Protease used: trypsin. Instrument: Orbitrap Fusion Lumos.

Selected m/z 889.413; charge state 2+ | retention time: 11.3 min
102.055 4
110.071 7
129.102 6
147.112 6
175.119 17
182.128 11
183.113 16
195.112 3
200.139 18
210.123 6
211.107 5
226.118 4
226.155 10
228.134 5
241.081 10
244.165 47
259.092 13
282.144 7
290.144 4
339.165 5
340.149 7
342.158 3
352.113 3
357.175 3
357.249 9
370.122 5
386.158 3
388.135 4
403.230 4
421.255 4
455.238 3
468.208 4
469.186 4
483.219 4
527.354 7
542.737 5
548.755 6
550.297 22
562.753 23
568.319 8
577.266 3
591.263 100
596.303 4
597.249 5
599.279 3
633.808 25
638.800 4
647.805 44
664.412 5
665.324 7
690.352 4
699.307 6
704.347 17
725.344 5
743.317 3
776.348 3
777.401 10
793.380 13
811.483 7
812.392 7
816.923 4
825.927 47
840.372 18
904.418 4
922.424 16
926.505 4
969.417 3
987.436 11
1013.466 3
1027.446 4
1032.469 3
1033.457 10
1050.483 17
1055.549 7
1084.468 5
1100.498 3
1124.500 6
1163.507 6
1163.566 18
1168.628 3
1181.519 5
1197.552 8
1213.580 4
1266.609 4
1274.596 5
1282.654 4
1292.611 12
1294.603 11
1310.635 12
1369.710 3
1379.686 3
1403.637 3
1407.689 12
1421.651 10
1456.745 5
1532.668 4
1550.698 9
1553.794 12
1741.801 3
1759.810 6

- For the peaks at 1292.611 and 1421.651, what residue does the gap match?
  Between the peaks lies a gap of 129.040, matching glutamate (E), for which the residue mass is 129.043.

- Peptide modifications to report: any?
  No, nothing to report.

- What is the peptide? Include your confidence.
  QVEEELQEQDFLDR
Conf.: confident

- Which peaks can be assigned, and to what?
  102.055 imm. E | 175.119 y1+ | 200.139 a2+ | 210.123 b2-H2O+ | 211.107 b2-NH3+ | 228.134 b2+ | 290.144 y2+ | 339.165 b3-H2O+ | 340.149 b3-NH3+ | 357.175 b3+ | 370.122 internal EEE-H2O | 388.135 internal EEE | 403.230 y3+ | 468.208 b4-H2O+ | 550.297 y4+ | 597.249 b5-H2O+ | 665.324 y5+ | 776.348 y6-NH3+ | 793.380 y6+ | 904.418 y7-H2O+ | 922.424 y7+ | 1032.469 y8-H2O+ | 1033.457 y8-NH3+ | 1050.483 y8+ | 1163.566 y9+ | 1274.596 y10-H2O+ | 1292.611 y10+ | 1403.637 y11-H2O+ | 1421.651 y11+ | 1550.698 y12+

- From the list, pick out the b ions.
  b2 and b3.

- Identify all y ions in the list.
  y1, y2, y3, y4, y5, y6, y7, y8, y9, y10, y11 and y12.